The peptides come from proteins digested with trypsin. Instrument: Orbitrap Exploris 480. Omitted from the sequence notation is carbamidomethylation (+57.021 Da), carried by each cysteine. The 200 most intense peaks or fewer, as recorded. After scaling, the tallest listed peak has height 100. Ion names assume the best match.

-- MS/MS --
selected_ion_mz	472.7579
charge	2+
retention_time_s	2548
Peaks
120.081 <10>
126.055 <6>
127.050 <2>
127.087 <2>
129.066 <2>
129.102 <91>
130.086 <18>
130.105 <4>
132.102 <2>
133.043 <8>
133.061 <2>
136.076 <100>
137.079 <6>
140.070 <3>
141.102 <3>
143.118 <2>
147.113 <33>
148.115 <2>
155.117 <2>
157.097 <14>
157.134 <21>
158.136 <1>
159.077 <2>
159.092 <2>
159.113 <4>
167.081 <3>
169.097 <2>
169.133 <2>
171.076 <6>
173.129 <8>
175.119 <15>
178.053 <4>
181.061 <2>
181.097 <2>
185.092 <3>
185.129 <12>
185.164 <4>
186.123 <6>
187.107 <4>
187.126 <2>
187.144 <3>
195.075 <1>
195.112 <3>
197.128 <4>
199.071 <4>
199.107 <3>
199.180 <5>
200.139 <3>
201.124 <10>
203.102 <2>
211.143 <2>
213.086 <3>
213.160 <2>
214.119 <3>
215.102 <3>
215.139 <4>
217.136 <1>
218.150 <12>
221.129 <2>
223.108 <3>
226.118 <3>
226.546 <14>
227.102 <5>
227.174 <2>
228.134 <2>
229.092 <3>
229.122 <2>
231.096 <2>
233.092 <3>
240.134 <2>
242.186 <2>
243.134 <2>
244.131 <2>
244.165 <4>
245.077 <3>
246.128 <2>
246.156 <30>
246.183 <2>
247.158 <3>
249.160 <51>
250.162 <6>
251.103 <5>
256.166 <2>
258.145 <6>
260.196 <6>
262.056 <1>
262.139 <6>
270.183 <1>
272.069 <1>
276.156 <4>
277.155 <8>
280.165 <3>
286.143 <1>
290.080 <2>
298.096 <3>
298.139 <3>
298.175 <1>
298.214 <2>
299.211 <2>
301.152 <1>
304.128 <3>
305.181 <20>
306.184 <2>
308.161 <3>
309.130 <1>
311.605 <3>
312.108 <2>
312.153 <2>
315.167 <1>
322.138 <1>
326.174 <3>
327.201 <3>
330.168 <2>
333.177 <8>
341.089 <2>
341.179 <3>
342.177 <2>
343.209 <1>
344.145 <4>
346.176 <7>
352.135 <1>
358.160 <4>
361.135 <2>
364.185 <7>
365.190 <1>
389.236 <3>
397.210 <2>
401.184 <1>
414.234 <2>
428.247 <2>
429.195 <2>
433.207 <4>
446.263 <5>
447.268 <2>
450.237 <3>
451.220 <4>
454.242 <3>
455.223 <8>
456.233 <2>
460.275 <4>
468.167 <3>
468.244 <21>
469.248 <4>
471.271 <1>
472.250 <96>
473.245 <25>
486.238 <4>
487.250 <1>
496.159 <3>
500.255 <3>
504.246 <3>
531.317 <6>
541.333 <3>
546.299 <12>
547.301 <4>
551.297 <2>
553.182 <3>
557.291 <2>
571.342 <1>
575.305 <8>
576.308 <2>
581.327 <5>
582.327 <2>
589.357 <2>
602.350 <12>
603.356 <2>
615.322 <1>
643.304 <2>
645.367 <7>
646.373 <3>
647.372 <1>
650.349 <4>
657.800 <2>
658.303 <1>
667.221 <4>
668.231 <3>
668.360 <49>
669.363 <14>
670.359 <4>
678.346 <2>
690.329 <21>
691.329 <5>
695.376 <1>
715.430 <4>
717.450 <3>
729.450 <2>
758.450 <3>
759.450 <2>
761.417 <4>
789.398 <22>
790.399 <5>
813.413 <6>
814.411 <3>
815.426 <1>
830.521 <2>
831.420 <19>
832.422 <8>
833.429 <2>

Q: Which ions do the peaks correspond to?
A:
129.10,y1-H2O
130.09,y1-NH3
130.11,y1-H2O iso1
136.08,imm(Y)
137.08,imm(Y) iso1
147.11,y1
148.12,y1 iso1
159.08,int(SA)
200.14,y2-H2O
201.12,y2-NH3
218.15,y2
223.11,int(YS-CO)
233.09,int(YS-H2O)
249.16,a2
250.16,a2 iso1
251.10,int(YS)
277.16,b2
304.13,int(YSA-H2O)
305.18,y3
306.18,y3 iso1
322.14,int(YSA)
326.17,y6-NH3²⁺
346.18,b3-H2O
364.19,b3
365.19,b3 iso1
450.24,y4-H2O
451.22,y4-NH3
468.24,y4
469.25,y4 iso1
581.33,y5
582.33,y5 iso1
650.35,y6-H2O
668.36,y6
669.36,y6 iso1
813.41,y7-H2O
814.41,y7-H2O iso1
831.42,y7
832.42,y7 iso1
833.43,y7 iso2

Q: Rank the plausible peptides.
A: LYSIYSAK
Certainty: 0.99
Looks chimeric with: GVVDELADK, 2+, precursor 473.25. Ions: b2 157.10, b3 256.17, y2 262.14, y3 333.18, y4 446.26, y5 575.31, y6 690.33, y7 789.40